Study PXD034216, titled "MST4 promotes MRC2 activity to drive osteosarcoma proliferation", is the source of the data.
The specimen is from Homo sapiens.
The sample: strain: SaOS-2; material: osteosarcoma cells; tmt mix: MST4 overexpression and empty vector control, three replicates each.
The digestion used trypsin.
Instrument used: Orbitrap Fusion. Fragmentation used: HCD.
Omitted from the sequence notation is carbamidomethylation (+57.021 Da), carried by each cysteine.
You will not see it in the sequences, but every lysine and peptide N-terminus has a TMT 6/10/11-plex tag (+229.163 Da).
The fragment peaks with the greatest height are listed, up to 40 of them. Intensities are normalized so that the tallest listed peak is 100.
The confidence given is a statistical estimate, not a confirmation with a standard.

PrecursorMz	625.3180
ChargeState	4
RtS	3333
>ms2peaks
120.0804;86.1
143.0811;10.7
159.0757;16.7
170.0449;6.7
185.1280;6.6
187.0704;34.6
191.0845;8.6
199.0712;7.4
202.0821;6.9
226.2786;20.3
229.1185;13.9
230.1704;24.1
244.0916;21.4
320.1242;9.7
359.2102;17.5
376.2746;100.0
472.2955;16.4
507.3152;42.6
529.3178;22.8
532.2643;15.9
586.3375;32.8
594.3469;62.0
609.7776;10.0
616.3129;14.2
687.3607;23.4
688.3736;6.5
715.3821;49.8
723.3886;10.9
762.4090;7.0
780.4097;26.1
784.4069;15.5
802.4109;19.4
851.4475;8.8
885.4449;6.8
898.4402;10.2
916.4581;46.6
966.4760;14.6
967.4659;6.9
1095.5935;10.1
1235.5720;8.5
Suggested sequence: ELGGESNFGDALLDAGESMK
Est. probability: 99%
Alternatives: none in contention
Calculated mass: 2497.2412 Da; Precursor error: +0.7 ppm; Explained intensity: 82%; Backbone bonds with an ion: 15 of 19; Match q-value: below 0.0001; Protein's organism: Homo sapiens; Precursor neutral mass: 2497.243 Da; Residues whose order the peaks leave open: F8-D10, A11-L13
Matched peaks:
immonium F	120.0804
internal GE-CO	159.0757
internal AL	185.1280
internal GE	187.0704
internal SN	202.0821
internal LD	229.1185
cleaved tag	230.1704
internal GGE	244.0916
internal FGD	320.1242
b1	359.2102
y1	376.2746
b2	472.2955
y2	507.3152
b3	529.3178
b4	586.3375
y3	594.3469
b5	715.3821
y4	723.3886
y5	780.4097
b6-H2O	784.4069
b6	802.4109
y6	851.4475
b7-H2O	898.4402
b7	916.4581
y7	966.4760
b10	1235.5720